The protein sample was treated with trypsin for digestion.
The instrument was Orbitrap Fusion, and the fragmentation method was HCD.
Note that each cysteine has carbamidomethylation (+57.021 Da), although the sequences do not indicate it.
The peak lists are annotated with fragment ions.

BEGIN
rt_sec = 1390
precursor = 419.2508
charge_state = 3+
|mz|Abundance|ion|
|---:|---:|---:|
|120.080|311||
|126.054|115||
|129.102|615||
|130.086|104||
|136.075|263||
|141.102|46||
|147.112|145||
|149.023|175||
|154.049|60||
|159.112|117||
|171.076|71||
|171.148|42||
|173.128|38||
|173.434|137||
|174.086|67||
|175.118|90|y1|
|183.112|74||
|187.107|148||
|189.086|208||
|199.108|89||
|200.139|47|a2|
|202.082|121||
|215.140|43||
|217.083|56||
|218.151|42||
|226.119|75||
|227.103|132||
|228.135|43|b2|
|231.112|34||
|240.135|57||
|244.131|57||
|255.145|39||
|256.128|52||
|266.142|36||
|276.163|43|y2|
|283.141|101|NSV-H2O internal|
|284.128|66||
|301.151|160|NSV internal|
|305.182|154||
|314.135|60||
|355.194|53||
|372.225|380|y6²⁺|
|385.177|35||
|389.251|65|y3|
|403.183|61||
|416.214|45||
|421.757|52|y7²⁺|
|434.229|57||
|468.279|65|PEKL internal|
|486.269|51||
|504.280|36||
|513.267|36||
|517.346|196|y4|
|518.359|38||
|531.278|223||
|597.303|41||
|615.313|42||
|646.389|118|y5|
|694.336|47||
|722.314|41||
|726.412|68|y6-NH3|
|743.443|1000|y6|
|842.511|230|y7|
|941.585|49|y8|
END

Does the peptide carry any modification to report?
The answer is no.

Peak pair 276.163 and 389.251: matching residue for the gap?
Taking the difference yields 113.088, in agreement with leucine or isoleucine (L/I), residue mass 113.084.

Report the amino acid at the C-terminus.
Arginine, R.

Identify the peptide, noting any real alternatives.
INSVVPEKLTR - 0.99

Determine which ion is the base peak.
The ion y6 gives the peak at m/z 743.443; it corresponds to the last 6 residues (PEKLTR), charge 1+.

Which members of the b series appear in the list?
b2.

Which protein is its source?
LytR/CpsA/Psr regulator C-terminal domain-containing protein (HMPREF0397_1146, D5RD61), residues 93 to 103.